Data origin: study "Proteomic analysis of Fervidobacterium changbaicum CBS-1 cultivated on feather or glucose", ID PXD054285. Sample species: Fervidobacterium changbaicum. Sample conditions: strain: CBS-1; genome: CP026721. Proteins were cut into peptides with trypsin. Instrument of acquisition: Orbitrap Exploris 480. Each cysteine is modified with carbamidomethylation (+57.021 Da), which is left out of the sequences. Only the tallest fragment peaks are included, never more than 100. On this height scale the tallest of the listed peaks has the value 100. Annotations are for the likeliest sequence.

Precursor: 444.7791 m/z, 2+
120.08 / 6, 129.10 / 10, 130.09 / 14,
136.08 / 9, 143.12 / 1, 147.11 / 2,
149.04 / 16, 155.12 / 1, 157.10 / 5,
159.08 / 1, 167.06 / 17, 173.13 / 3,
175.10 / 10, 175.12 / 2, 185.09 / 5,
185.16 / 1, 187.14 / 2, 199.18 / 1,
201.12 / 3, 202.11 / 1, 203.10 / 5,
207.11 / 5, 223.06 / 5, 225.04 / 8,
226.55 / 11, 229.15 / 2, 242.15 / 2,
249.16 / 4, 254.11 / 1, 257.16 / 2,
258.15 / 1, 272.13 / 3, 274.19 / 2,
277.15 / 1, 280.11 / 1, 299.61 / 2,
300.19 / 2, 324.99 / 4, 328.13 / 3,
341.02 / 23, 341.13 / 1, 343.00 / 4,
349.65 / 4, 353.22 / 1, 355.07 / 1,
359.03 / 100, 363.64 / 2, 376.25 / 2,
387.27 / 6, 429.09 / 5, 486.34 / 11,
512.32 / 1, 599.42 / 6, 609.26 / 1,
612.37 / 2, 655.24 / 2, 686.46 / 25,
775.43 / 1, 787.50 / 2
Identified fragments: b2-H2O 185.09, b2 203.10, y2-NH3 257.16, b3-H2O 272.13, y2 274.19, internal-SLV 300.19, y3 387.27, y4 486.34, y5 599.42, y6 686.46, y7 787.50
Candidate: TTSLVLVR
Certainty: firm
Next best: nothing close
Molecular formula: C39H73N11O12 | Calculated monoisotopic mass: 887.5440 Da | Precursor error: -0.4 ppm | Protein match: Flagellar biosynthesis protein FliZ (CBS1_00360, A0AAE5X9V3) | Location: 49-56 | Residues whose order the peaks leave open: V7-R8